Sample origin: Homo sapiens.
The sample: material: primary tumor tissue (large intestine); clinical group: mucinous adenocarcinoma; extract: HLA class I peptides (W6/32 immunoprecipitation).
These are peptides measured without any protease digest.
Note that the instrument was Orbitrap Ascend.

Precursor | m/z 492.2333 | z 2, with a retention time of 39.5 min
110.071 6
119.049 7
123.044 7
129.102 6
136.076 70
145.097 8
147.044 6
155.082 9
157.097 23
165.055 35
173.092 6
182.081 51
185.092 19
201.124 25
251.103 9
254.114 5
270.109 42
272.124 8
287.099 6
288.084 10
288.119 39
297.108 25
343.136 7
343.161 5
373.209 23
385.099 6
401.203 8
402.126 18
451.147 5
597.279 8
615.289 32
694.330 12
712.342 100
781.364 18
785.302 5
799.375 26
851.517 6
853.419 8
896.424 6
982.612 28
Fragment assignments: 615.289 y6, 712.342 y7, 799.375 y8, 896.424 y9, 185.092 b2, 272.124 b3, 597.279 y6-H2O, 694.330 y7-H2O, 781.364 y8-H2O, 254.114 b3-H2O, 157.097 a2, 110.071 immonium H
ID: SPSPPFGHSA - probable
Modified residues: none | Formula: C44H62N12O14 | Monoisotopic mass: 982.4508 Da | Error: +1.2 ppm | Explained intensity: 35% | Bond coverage: 4 of 9 | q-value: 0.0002 | Protein match: Protein Tob1 (TOB1, P50616) | Measured neutral mass: 982.452 Da